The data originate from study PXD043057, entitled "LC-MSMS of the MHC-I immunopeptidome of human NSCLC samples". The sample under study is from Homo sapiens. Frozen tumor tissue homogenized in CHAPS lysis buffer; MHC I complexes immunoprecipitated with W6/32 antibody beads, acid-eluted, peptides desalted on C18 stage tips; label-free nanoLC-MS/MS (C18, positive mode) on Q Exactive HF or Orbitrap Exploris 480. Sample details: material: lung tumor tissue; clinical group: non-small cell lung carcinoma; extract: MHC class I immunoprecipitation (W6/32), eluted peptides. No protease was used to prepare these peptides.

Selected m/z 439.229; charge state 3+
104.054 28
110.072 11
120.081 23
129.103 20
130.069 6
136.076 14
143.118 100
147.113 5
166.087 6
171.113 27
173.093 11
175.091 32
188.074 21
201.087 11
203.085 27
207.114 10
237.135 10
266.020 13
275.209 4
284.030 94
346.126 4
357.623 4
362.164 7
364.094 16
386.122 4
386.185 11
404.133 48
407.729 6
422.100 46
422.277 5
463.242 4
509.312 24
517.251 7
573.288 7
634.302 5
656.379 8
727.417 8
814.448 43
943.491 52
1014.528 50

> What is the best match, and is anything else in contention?
#1 AVMAESAFSFKK: firm, 99%

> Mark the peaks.
104.054 = imm. M | 120.081 = imm. F | 129.103 = y1-H2O | 143.118 = a2 | 147.113 = y1 | 171.113 = b2 | 173.093 = internal AE-CO | 175.091 = internal MA-CO | 201.087 = internal AE | 203.085 = internal MA | 275.209 = y2 | 407.729 = y7++ | 422.277 = y3 | 463.242 = y8-H2O++ | 509.312 = y4 | 573.288 = y10++ | 656.379 = y5 | 727.417 = y6 | 814.448 = y7 | 943.491 = y8 | 1014.528 = y9